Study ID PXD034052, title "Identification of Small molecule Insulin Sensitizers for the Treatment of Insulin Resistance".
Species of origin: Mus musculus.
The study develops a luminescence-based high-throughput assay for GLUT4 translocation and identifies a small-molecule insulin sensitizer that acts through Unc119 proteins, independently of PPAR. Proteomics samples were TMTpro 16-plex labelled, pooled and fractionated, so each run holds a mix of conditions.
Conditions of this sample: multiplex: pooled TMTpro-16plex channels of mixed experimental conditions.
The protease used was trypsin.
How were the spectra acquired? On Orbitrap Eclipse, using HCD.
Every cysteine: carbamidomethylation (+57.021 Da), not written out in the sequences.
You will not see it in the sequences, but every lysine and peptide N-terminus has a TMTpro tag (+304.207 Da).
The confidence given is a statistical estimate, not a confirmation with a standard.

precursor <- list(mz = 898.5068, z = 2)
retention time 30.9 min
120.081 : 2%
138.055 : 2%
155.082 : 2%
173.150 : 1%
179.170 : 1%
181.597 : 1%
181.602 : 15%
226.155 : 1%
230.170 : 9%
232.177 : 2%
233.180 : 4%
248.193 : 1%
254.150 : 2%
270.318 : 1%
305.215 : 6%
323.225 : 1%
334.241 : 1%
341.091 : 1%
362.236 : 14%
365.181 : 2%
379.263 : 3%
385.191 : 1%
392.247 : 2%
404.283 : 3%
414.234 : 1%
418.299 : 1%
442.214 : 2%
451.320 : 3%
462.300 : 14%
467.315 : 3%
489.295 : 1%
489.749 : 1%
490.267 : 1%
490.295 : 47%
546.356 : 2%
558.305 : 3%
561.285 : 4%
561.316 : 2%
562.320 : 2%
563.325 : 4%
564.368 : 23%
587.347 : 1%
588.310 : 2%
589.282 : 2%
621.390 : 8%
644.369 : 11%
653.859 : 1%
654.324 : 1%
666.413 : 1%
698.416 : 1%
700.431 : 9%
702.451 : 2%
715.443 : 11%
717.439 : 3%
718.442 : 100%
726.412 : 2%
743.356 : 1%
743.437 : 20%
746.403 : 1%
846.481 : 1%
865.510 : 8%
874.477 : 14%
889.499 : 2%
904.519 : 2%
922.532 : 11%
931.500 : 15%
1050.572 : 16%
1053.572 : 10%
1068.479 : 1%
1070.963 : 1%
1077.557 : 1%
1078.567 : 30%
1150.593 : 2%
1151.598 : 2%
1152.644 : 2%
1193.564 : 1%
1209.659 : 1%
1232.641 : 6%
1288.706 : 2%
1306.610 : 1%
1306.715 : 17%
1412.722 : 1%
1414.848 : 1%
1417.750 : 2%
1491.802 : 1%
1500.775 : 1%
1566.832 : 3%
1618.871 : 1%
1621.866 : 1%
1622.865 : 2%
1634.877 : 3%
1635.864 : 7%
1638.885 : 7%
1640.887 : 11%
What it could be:
  GQPGVMGFPGP[Oxidation]K, 99%
PTMs: oxidation on P11
Precursor mass error: +2.4 ppm
Backbone bonds with an ion: 11 of 11
Precursor neutral mass: 1794.999 Da
Residues whose order the peaks leave open: none
Peak annotations: y4+ 718.442 | b2+ 490.295 | b8+ 1078.567 | y2+ 564.368 | b5+ 743.437 | y10+ 1306.715 | a8+ 1050.572 | b7+ 931.500 | b6+ 874.477 | a2+ 462.300 | b1+ 362.236 | a5+ 715.443 | y6+ 922.532 | b4+ 644.369 | y7+ 1053.572 | y4-H2O+ 700.431 | y5+ 865.510 | y3+ 621.390 | cleaved tag 305.215 | b10+ 1232.641 | y1+ 451.320 | int PGVMGF 589.282 | int PGV 254.150 | y11-NH3+ 1417.750 | precursor-H2O++ 889.499 | int PG 155.082 | b5-NH3+ 726.412 | y8+ 1152.644 | F immonium 120.081 | int PGVMG 442.214 | y2-H2O+ 546.356 | y10++ 653.859 | a6+ 846.481 | y9+ 1209.659 | int PGVM 385.191 | b3+ 587.347 | a1+ 334.241